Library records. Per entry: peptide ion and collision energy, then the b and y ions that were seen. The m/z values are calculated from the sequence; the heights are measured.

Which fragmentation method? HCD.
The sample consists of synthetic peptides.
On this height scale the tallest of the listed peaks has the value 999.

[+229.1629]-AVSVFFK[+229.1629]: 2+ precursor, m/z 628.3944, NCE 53
301.207: 999 = b1,
487.308: 639 = b3,
400.276: 490 = b2,
376.276: 220 = y1,
523.344: 140 = y2,
586.376: 130 = b4,
670.413: 80 = y3,
733.445: 30 = b5,
856.513: 10 = y5

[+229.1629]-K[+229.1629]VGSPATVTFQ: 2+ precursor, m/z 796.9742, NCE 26
650.405: 999 = b9++,
599.882: 539 = b8++,
723.940: 330 = b10++,
550.347: 320 = b7++,
147.076: 150 = y1,
294.145: 150 = y2,
1198.756: 150 = b8,
1299.804: 110 = b9,
830.550: 100 = b4,
1099.688: 80 = b7,
395.193: 60 = y3,
499.824: 60 = b6++,
998.640: 50 = b6,
587.428: 40 = b1,
763.398: 40 = y7,
686.497: 30 = b2,
1446.872: 30 = b10,
494.261: 20 = y4,
743.518: 20 = b3,
595.309: 10 = y5

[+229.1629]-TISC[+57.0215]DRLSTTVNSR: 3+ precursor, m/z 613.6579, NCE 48
175.119: 999 = y1,
331.218: 490 = b1,
444.302: 400 = b2,
531.334: 330 = b3,
764.390: 260 = y7,
806.392: 250 = b5,
576.310: 160 = y5,
877.474: 160 = y8,
262.151: 150 = y2,
677.358: 140 = y6,
376.194: 120 = y3,
475.262: 120 = y4,
691.365: 110 = b4,
481.750: 80 = b6++,
517.291: 80 = y9++

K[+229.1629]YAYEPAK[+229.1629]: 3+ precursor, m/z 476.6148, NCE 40
376.276: 999 = y1,
544.366: 789 = y3,
592.366: 769 = b3,
447.313: 709 = y2,
521.328: 509 = b2,
272.686: 220 = y3++,
755.429: 140 = b4,
673.408: 50 = y4,
884.472: 30 = b5,
261.168: 20 = b2++